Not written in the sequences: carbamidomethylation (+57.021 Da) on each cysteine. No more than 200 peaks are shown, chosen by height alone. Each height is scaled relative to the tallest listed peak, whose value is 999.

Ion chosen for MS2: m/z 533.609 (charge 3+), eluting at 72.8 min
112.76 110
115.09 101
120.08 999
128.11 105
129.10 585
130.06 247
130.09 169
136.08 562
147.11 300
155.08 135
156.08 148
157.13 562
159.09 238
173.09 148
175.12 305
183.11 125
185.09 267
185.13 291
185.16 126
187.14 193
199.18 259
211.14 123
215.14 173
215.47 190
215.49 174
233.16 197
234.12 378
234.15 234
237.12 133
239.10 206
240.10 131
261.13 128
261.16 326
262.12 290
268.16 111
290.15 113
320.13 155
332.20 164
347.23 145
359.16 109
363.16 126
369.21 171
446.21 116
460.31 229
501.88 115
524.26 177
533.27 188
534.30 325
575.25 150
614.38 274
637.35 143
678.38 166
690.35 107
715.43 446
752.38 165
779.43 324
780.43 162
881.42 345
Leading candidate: NFTTEQVTAM[Oxidation]LLSK (99%)
Molecular formula: C69H115N17O24S
Theoretical neutral mass: 1597.8022 Da
Cleavages seen: 8 of 13
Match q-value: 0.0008
From protein: Heat shock 70 kDa protein 4 (HSPA4, P34932)
Location: 111-124
Organism: Homo sapiens
Neutral mass: 1597.805 Da
Explained peaks:
imm. F 120.08
y1-H2O 129.10
y1-NH3 130.09
y1 147.11
a2 234.12
y2 234.15
b2 262.12
internal TAM[Oxidation] 320.13
y3 347.23
internal TEQ 359.16
b3 363.16
b4-H2O 446.21
y4 460.31
b5-H2O 575.25
y6-CH4SO 614.38
y6 678.38
y7-CH4SO 715.43
y7 779.43
y7 iso1 780.43

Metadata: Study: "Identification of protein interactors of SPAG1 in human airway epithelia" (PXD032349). Sample from Homo sapiens. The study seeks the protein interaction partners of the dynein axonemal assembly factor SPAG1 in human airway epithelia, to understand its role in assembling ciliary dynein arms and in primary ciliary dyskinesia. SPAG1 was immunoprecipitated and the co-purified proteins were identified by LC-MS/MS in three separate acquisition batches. Digest: trypsin. Fragment spectra were generated by HCD and measured on Q Exactive HF.